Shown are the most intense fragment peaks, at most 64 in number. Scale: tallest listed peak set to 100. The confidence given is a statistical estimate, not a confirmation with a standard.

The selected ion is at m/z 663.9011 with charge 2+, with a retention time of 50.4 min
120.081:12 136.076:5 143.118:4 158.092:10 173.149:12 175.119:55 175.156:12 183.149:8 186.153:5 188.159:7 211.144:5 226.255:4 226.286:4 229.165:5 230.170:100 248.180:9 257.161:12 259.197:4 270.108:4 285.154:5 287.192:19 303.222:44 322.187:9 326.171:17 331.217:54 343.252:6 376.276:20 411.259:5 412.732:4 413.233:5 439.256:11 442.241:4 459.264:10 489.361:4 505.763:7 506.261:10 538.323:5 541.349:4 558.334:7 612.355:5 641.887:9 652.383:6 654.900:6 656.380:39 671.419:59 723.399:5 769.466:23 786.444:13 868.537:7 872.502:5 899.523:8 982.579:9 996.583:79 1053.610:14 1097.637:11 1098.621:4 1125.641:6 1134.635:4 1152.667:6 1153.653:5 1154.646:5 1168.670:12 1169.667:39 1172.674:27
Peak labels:
175.119,y1+
459.264,y5+
558.334,y6+
671.419,y7+
786.444,y8+
899.523,y9+
996.583,y10+
331.217,b1+
541.349,b3+
656.380,b4+
769.466,b5+
868.537,b6+
982.579,b8+
1053.610,b9+
1152.667,b10+
158.092,y1-NH3+
257.161,y2-NH3+
442.241,y5-NH3+
303.222,a1+
654.900,parent-H2O++
183.149,internal PL-CO
211.144,internal PL
285.154,internal VGGA
326.171,internal PLD
439.256,internal PLDL
538.323,internal PLDLV
230.170,tag ion
Peptide: [TMT6plex]-TPLDLVGGAVR
Estimated confidence: 0.99
PTMs: a TMT 6/10/11-plex tag on the N-terminus
Elemental formula: C56[13C]4H104N15[15N]O17
Calculated mass: 1325.7870 Da
Explained intensity: 66%
Source protein: Beta-1,4 N-acetylgalactosaminyltransferase 1 (B4GALNT1, Q00973)
Residues: 377-387
Precursor neutral mass: 1325.788 Da
Residues whose order the peaks leave open: none

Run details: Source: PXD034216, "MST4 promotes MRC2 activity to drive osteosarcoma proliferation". Sample: Homo sapiens. The sample: strain: SaOS-2; material: osteosarcoma cells; tmt mix: MST4 overexpression and empty vector control, three replicates each. Proteins were proteolysed with trypsin. Acquisition details: instrument Orbitrap Fusion, fragmentation HCD.